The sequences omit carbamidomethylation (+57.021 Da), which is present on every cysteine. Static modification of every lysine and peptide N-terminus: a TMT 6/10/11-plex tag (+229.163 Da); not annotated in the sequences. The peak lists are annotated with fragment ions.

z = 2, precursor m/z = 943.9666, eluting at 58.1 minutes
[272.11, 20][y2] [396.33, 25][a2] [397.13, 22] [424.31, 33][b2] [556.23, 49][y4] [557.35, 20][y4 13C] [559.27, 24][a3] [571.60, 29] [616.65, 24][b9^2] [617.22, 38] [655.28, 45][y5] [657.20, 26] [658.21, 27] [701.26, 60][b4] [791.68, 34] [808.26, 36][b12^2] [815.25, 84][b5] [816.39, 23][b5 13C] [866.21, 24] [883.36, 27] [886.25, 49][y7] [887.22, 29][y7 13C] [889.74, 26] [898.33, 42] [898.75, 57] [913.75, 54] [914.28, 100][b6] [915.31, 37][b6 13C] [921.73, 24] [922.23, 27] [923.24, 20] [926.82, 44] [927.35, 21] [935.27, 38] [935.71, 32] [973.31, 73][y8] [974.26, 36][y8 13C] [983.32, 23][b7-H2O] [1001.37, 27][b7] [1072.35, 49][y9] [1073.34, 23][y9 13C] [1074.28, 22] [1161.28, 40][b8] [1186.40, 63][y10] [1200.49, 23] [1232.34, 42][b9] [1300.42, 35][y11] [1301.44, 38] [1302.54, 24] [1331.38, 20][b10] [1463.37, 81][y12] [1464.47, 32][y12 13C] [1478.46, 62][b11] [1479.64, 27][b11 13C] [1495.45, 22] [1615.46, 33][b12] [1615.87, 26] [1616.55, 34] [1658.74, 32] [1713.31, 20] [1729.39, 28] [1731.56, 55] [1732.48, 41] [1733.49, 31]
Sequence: GHYNNVSCAVFHPR
Probability correct: 99%
PTMs: only the fixed ones
Chemical formula: C80[13C]4H124N25[15N]O22S
Calculated monoisotopic mass: 1885.9209 Da
Intensity explained: 57%
Bond coverage: 11 of 13
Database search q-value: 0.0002
Neutral mass: 1885.919 Da

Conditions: The study's record names Homo sapiens and Bos taurus. Sample details: strain: MM.1S; material: cells. Protease: trypsin. Fragment spectra were generated by CID and measured on Orbitrap Fusion Lumos. Fragments were measured at unit resolution, so match them within 0.5 m/z.